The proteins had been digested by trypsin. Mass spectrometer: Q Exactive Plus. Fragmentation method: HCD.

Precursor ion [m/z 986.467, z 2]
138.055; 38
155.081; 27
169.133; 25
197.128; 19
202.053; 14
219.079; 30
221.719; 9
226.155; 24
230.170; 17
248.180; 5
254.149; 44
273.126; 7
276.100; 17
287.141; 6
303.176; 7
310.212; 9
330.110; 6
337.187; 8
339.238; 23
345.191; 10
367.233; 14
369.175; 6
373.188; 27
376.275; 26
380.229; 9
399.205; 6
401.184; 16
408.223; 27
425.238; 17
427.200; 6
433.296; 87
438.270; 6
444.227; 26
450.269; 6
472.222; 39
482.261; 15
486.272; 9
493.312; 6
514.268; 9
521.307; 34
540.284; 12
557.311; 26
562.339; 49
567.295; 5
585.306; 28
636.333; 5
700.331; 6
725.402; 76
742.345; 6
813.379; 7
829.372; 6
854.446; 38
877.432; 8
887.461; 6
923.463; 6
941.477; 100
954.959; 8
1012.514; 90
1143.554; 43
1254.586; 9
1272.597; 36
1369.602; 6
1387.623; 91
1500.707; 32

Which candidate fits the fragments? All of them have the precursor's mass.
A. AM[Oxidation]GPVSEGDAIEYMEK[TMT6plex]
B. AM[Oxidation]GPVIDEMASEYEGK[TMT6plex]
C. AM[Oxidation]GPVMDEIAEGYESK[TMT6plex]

The peptide is AM[Oxidation]GPVIDEMASEYEGK[TMT6plex] (B). Looking at matched b and y ions, we get 6 for A, 18 for B and 8 for C.

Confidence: 0.99
Fragment annotation:
376.275: y1
433.296: y2
562.339: y3
725.402: y4
854.446: y5
941.477: y6
1012.514: y7
1143.554: y8
1272.597: y9
1387.623: y10
1500.707: y11
877.432: y14^2
219.079: b2
276.100: b3
472.222: b5
585.306: b6
700.331: b7
829.372: b8
923.463: y6-18
1254.586: y9-18
1369.602: y10-18
742.345: y11-17^2
155.081: b2-64
408.223: b5-64
521.307: b6-64
567.295: b6-18
636.333: b7-64
444.227: a5
557.311: a6
169.133: internal-PV-28
197.128: internal-PV
254.149: internal-GPV
310.212: internal-PVI
367.233: internal-GPVI
401.184: internal-M[Oxidation]GPV
425.238: internal-PVID
230.170: tag ion